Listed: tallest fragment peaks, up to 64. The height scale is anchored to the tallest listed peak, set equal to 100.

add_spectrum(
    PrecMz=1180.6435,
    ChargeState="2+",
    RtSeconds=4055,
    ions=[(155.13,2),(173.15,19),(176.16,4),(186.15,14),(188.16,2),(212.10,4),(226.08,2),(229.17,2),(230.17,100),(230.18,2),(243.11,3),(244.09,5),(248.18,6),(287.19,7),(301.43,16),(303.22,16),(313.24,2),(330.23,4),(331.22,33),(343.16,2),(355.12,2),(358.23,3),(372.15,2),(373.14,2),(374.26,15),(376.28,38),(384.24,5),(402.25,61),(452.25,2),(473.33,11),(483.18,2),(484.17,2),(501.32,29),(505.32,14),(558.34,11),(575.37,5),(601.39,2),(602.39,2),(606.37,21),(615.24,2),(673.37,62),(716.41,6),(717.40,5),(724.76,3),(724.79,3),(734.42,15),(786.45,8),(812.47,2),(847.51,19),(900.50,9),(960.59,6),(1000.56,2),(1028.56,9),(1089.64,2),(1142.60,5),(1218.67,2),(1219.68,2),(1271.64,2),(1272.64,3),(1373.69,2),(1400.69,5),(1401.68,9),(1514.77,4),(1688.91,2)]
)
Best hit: [TMT6plex]-TAVGDLNQNEEILQTEK[TMT6plex]
ID confidence: 99%
Other candidates: -
Molecular formula: C95[13C]8H172N24[15N]2O36; Mass error: +3.7 ppm; Intensity explained: 80%; Bonds covered: 16 of 16; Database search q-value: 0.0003; Organism: Mus musculus; Observed mass: 2359.272 Da
Peak annotations:
| m/z | ion |
|---|---|
| 376.28 | y1 +K[TMT6plex] |
| 505.32 | y2 +E |
| 606.37 | y3 +T |
| 734.42 | y4 +Q |
| 847.51 | y5 +L |
| 960.59 | y6 +I |
| 1089.64 | y7 +E |
| 1218.67 | y8 +E |
| 331.22 | b1 +[TMT6plex]-T |
| 402.25 | b2 +A |
| 501.32 | b3 +V |
| 558.34 | b4 +G |
| 673.37 | b5 +D |
| 786.45 | b6 +L |
| 900.50 | b7 +N |
| 1028.56 | b8 +Q |
| 1142.60 | b9 +N |
| 1271.64 | b10 +E |
| 1400.69 | b11 +E |
| 716.41 | y4-H2O |
| 717.40 | y4-NH3 |
| 384.24 | b2-H2O |
| 303.22 | a1 |
| 374.26 | a2 |
| 473.33 | a3 |
| 1000.56 | a8 |
| 226.08 | internal-NE-H2O |
| 243.11 | internal-NQ |
| 244.09 | internal-NE |
| 343.16 | internal-DLN |
| 355.12 | internal-NEE-H2O |
| 372.15 | internal-QNE |
| 373.14 | internal-NEE |
| 230.17 | tag ion |
| 1219.68 | y8 isotope |
| 1272.64 | b10 isotope |

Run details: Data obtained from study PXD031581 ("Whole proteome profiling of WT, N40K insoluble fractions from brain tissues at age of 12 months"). Sample: Mus musculus. Insoluble proteome of hippocampus from 12-month-old wild-type and N40K transgenic mice (splicing-related Alzheimer's disease model) was profiled to find protein changes in insoluble fractions. Samples were TMT-multiplexed and fractionated by basic pH reverse-phase chromatography before LC-MS/MS. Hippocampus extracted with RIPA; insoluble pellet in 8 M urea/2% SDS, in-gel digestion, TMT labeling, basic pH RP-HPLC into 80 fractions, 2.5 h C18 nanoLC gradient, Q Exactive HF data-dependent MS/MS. Sample details: run type: fraction series; material: hippocampus; time: 12 months of age; extract: RIPA-insoluble fraction (8 M urea, 2% SDS); tmt mix: wild type and N40K transgenic; fraction: 29. Peptides were generated by digestion with trypsin. Instrument: Q Exactive HF (fragmentation by HCD).